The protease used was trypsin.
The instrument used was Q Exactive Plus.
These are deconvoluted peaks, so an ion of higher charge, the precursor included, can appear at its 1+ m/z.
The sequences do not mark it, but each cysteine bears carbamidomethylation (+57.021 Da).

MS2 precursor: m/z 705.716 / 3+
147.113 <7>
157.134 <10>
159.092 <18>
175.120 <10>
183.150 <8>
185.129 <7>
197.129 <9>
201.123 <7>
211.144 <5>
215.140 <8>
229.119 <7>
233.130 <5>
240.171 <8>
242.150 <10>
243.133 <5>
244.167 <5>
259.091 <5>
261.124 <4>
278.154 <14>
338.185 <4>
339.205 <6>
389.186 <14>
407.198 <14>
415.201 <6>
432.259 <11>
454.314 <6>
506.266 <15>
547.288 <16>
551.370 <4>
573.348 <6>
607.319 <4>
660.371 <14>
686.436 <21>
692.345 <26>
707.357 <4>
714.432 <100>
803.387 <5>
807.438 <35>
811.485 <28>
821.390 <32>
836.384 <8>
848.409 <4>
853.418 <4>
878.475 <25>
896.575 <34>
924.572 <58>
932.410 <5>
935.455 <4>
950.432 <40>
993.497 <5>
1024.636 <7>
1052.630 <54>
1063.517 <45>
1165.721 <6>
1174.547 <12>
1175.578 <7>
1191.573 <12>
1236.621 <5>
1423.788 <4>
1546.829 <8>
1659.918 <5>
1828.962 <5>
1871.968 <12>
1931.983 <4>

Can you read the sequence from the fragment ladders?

The uncharged mass of the precursor at m/z 705.716 (3+) is 2114.126 Da.

Stepping through the y ions from the C-terminus, beginning from water plus a proton (19.018):
y1 147.113: +128.095 = K
y2 278.154: +131.041 = M
y3 407.198: +129.044 = E
y4 506.266: +99.068 = V
y5 692.345: +186.079 = W
y6 821.390: +129.045 = E
y7 950.432: +129.042 = E
y8 1063.517: +113.085 = L/I
y9 1191.573: +128.056 = Q
Intact peptide (MH+) less the final y ion: 923.56 = an unread stretch

Series: b; read from: N-terminus; start: a proton (1.007):
b2 185.129: +184.122 = a gap that fits A + L/I (order open)
b4 454.314: +269.185 = a gap that fits L/I + R (order open)
b5 551.370: +97.056 = P
b6 714.432: +163.062 = Y
b7 811.485: +97.053 = P
b8 924.572: +113.087 = L/I
b9 1052.630: +128.058 = Q
b10 1165.721: +113.091 = L/I
b12 1423.788: +258.067 = possibly E + E

So far the sequence reads {184.122}{269.185}PYPLQLEEWVEMK, with masses in place of the unread parts. I and L are not distinguished.

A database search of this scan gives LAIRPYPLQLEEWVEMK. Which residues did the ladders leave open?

184.122 Da is LA, whose residues add up to 184.121.
269.185 Da is IR, whose residues add up to 269.185.
Its calculated mass is 2114.123 Da, and the precursor gives 2114.126.

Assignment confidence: 99%
Peaks accounted for:
147.113,y1
157.134,a2
159.092,immonium W
183.150,PL-CO internal
185.129,b2
201.123,VE-CO internal
211.144,PL internal
215.140,LE-CO internal
229.119,VE internal
242.150,LQ internal
243.133,LE internal
259.091,EE internal
261.124,y2-NH3
278.154,y2
339.205,PLQ internal
389.186,y3-H2O
407.198,y3
415.201,EWV internal
454.314,b4
506.266,y4
551.370,b5
686.436,a6
692.345,y5
714.432,b6
811.485,b7
821.390,y6
896.575,a8
924.572,b8
950.432,y7
1024.636,a9
1052.630,b9
1063.517,y8
1165.721,b10
1174.547,y9-NH3
1191.573,y9
1423.788,b12